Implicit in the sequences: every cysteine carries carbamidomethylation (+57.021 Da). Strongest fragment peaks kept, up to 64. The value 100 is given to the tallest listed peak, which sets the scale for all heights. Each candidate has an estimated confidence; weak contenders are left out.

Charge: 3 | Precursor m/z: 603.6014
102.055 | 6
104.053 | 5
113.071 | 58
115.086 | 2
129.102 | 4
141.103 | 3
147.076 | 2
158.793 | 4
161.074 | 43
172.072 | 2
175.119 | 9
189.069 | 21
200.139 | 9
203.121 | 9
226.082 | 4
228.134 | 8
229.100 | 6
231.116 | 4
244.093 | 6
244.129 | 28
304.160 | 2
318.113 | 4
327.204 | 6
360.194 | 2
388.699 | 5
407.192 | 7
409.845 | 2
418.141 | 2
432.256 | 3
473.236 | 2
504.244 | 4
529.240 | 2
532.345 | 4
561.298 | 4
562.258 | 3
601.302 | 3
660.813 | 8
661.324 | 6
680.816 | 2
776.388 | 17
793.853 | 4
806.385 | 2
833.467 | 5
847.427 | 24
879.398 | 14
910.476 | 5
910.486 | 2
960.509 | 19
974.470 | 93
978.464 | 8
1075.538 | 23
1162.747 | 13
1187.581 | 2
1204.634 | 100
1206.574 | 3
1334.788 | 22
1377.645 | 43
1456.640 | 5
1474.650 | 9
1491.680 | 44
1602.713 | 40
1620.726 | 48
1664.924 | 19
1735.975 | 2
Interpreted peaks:
175.119  y1 +R
304.160  y2 +E
432.256  y3 +K
561.298  y4 +E
776.388  y6 +SQ
388.699  y6^2
847.427  y7 +A
960.509  y8 +L
1075.538  y9 +D
1206.574  y10 +M
660.813  y11^2 +N
1377.645  y12 +G
1491.680  y13 +N
1620.726  y14 +E
189.069  b2 +GM
318.113  b3 +E
680.816  y12-17^2
1474.650  y13-17
1602.713  y14-18
161.074  a2
172.072  internal NG
226.082  internal EN-18
244.093  internal EN
418.141  internal GNMD
473.236  internal SQEK
102.055  imm(E)
104.053  imm(M)
Hits:
1) GMENGNMDLASQEKER (confidence 0.99)
Mods: none; Theoretical neutral mass: 1807.7829 Da; Precursor mass error: -0.3 ppm; Bond coverage: 13 of 15; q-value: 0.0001; Protein match: Oxysterol-binding protein-related protein 2 (OSBPL2, Q9H1P3); Residues: 410-425; Taxon: Homo sapiens; Measured neutral mass: 1807.782 Da; Order taken from the database: G1-M2, S11-Q12

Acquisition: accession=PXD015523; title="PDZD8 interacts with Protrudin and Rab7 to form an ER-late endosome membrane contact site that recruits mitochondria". Derived from Homo sapiens. Conditions of this sample: strain: HCT116; material: cells; treatment: DSP crosslinking; extract: immunoprecipitation, on-bead tryptic digest. The peptides come from proteins digested with trypsin. Data acquired on Q Exactive Plus. Fragment m/z values are singly charged equivalents where a charge could be assigned, and as recorded otherwise.